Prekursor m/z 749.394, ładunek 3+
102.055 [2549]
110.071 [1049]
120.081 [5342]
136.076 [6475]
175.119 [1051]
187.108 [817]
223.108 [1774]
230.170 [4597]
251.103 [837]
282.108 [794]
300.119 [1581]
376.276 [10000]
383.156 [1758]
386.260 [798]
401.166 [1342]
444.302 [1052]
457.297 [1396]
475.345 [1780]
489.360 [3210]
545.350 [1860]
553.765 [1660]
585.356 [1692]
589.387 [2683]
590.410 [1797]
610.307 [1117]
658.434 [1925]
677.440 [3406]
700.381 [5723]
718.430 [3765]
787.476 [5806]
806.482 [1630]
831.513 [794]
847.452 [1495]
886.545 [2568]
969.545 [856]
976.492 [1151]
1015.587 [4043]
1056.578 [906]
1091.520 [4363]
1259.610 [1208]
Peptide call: [TMT6plex]-VGAQDFEDVSYESTLK[TMT6plex]
Est. probability: 99%
Lower-ranked matches: none
Chemical formula: C94[13C]8H158N20[15N]2O34; Intensity explained: 63%; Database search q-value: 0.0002; From protein: Thimet oligopeptidase (Thop1, P24155); Taxon: Rattus norvegicus; Precursor neutral mass: 2245.160 Da; Order taken from the database: V1-G2
Ions assigned:
Imm-E: 102.055
Imm-F: 120.081
Imm-Y: 136.076
internal-VS: 187.108
internal-SY-CO: 223.108
cleaved tag: 230.170
internal-SY: 251.103
y1: 376.276
b2: 386.260
b3: 457.297
y2: 489.360
b4: 585.356
y3: 590.410
y4: 677.440
b5: 700.381
y5: 806.482
b6: 847.452
y6: 969.545
b7: 976.492
y7: 1056.578
b8: 1091.520
b10-H2O: 1259.610

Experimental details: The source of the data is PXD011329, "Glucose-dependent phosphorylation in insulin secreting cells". The sample was sourced from Rattus norvegicus. Recorded for this sample: strain: INS-1E; material: cell lysate; medium: Krebs-Ringer bicarbonate HEPES buffer; extract: TiO2 phosphopeptide-enriched; multiplexed conditions: high glucose 16.7 mM and low glucose 2.5 mM at 5, 30 and 60 min. Peptides were generated by digestion with trypsin. The data come from LTQ Orbitrap Elite.